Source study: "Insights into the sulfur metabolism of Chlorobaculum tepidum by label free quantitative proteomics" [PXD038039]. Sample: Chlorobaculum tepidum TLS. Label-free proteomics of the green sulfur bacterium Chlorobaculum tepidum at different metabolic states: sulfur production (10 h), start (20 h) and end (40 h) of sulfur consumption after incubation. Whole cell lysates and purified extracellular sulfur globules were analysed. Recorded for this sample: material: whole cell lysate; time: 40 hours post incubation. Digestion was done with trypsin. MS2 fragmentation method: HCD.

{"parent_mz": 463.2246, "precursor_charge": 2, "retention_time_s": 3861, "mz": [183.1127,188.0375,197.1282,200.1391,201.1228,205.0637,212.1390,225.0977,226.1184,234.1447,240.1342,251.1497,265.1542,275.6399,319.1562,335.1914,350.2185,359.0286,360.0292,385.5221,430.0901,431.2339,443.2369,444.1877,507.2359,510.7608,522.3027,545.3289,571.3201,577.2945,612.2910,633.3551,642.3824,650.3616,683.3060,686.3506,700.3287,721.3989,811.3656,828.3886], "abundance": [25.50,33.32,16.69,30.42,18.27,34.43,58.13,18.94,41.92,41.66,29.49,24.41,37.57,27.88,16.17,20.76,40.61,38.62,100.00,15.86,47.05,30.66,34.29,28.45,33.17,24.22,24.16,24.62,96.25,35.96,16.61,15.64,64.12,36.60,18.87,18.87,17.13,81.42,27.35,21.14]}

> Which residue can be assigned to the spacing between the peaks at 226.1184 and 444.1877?
The spacing comes out at 218.0693. That corresponds to tryptophan (W) with dioxidation, residue mass 218.0691.

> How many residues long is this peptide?
Residues: 7.

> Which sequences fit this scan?
PQW[Dioxidation]FTSK, 0.90

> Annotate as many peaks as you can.
226.1184 b2 | 234.1447 y2 | 335.1914 y3 | 444.1877 b3 | 683.3060 y5-17 | 700.3287 y5 | 811.3656 y6-17 | 828.3886 y6

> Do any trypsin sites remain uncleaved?
No site was missed.

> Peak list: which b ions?
b2 and b3.

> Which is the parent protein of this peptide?
Isoprenyl transferase (uppS, Q8KFQ5), residues 2 to 8.